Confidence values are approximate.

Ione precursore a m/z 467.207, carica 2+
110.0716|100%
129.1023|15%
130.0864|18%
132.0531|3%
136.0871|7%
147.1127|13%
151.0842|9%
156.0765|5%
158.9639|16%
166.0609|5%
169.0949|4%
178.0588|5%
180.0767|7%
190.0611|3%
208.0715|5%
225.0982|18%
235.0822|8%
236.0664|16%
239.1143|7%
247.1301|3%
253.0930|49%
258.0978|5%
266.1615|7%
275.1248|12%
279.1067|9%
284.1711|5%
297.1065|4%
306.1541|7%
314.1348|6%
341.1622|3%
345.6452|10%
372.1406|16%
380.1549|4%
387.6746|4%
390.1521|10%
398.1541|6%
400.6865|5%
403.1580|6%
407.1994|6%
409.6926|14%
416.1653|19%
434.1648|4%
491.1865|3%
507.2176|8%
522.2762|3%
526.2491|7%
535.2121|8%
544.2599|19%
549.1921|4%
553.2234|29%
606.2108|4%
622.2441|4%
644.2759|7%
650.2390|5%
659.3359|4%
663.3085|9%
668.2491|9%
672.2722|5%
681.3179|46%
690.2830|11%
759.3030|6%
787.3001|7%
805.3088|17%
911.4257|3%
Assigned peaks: nothing assigned
Suggested sequence: unidentified

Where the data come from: Derived from Mus musculus. Experimental condition: strain: CD1; material: plasma; extract: heparin-bound fraction; health: normal pancreas. Proteolysis: trypsin. Instrument | Q Exactive.